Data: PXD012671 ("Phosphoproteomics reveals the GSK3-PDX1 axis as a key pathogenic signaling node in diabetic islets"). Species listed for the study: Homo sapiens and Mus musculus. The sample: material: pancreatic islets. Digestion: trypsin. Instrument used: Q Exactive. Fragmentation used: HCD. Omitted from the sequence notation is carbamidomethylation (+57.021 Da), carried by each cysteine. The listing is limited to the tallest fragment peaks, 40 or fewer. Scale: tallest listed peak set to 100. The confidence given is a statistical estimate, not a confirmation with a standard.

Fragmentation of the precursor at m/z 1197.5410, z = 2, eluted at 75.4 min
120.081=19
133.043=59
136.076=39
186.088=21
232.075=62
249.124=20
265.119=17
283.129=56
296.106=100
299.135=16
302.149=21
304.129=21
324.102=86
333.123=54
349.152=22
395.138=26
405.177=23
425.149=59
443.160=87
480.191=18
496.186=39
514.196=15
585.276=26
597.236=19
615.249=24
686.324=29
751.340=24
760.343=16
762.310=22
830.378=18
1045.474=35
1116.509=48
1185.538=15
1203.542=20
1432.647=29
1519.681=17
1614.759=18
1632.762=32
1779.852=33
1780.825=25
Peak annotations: y2 (283.129), y3 (443.160), y4 (514.196), y5 (615.249), y6 (762.310), b2 (186.088), b3 (349.152), b5 (585.276), b6 (686.324), b8 (830.378), b11 (1045.474), b12 (1116.509), b13 (1203.542), b15 (1432.647), b16 (1519.681), b16++ (760.343), b17 (1632.762), y2-H2O (265.119), y3-H2O (425.149), y4-H2O (496.186), y5-H2O (597.236), b13-H2O (1185.538), b16-H2O++ (751.340), b17-H2O (1614.759), int AC (232.075), int FT (249.124), int CY-CO (296.106), int CY (324.102), int TAC (333.123), int ACY (395.138), int FTAC (480.191), F immonium (120.081), C(cam) immonium (133.043), Y immonium (136.076)
Interpretation: GQYVHTGSSGAASTQSLFTACYT
Estimated confidence: 99%
Molecular formula: C102H152N28O37S
Calculated mass: 2393.0594 Da
Bonds covered: 15 of 22
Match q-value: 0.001
From protein: Fructose-bisphosphate aldolase B (ALDOB, P05062)
Location: 341-363
Taxon: Homo sapiens
Specificity: one end was not made by the enzyme